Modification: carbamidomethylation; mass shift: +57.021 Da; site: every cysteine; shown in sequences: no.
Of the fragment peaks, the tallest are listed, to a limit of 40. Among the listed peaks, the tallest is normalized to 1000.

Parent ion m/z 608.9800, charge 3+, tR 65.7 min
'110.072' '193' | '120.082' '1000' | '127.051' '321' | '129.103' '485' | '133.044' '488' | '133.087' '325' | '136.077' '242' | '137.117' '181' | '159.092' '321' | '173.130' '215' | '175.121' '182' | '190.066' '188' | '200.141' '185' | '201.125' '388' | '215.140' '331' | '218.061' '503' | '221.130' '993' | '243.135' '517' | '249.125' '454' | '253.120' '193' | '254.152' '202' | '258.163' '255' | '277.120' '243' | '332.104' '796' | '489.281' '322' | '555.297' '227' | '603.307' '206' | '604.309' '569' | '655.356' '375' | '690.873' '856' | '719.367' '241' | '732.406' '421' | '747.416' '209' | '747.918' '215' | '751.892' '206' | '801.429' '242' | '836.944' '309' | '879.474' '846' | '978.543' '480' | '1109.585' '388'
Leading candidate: CGNIASIMVFKDVNTR (99%)
Elemental formula: C77H129N23O24S2; Theoretical neutral mass: 1823.9022 Da; Mass error: +8.7 ppm; Explained intensity: 58%; Backbone bonds with an ion: 11 of 15; From protein: Serine/threonine-protein phosphatase 6 catalytic subunit (PPP6C, O00743); Taxon: Homo sapiens; Neutral mass: 1823.918 Da; Residues whose order the peaks leave open: C1-G2, S6-I7, V13-T15
Peak identities:
y1 175.121
y4 489.281
y5 604.309
y6 732.406
y7 879.474
y8 978.543
y9 1109.585
y9++ 555.297
y11++ 655.356
y12++ 690.873
y13++ 747.416
b2 218.061
b3 332.104
a1 133.044
a2 190.066
p-NH3+++ 603.307
internal-SI-CO 173.130
internal-SI 201.125
immonium F 120.082
y13++ isotope 747.918

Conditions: Sample organism: Homo sapiens. Sample conditions: extract: whole proteome; method: triplex SILAC (light/medium/heavy), basic reversed-phase fractionation, Q Exactive; silac mix: light DMSO, medium lenalidomide 1 uM, heavy lenalidomide 10 uM; fraction: 20. Protease for the digest: trypsin. How were the ions fragmented? By HCD.